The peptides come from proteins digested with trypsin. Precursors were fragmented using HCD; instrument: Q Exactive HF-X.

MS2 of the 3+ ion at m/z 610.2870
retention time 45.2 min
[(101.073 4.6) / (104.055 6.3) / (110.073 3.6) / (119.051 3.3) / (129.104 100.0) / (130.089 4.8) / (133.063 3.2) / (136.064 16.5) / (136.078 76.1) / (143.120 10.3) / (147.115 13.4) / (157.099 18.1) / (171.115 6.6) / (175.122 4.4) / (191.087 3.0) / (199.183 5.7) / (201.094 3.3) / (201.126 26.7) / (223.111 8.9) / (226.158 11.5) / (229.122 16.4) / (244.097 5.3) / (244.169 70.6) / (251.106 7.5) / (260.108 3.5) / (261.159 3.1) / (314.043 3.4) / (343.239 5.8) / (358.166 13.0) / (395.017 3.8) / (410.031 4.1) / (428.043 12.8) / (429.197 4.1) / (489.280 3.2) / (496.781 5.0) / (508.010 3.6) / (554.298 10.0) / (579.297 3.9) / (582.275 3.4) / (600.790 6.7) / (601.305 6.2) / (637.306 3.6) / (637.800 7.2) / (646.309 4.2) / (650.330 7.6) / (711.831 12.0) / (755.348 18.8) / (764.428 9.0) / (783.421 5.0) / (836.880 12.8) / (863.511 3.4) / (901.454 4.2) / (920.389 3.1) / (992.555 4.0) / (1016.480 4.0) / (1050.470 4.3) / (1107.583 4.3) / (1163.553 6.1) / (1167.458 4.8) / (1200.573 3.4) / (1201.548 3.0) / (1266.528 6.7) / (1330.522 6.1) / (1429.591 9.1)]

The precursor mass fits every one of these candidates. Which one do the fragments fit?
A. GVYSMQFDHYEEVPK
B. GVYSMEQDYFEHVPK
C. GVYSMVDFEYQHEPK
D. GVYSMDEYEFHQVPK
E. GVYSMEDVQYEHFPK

Which one? A, GVYSMQFDHYEEVPK. Number of matched b and y ions: 12 for A, 8 for B, 8 for C, 8 for D and 7 for E.

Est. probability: 99%
Fragment annotation: 147.115 (y1); 244.169 (y2); 343.239 (y3); 901.454 (y7); 1016.480 (y8); 1163.553 (y9); 582.275 (y9++); 646.309 (y10++); 711.831 (y11++); 755.348 (y12++); 836.880 (y13++); 157.099 (b2); 130.089 (y1-NH3); 226.158 (y2-H2O); 637.306 (y10-H2O++); 637.800 (y10-NH3++); 129.104 (a2); 201.126 (internal-EV-CO); 223.111 (internal-YS-CO); 229.122 (internal-EV); 251.106 (internal-YS); 260.108 (internal-MQ); 358.166 (internal-EEV); 101.073 (imm(Q)); 104.055 (imm(M)); 110.073 (imm(H)); 136.078 (imm(Y))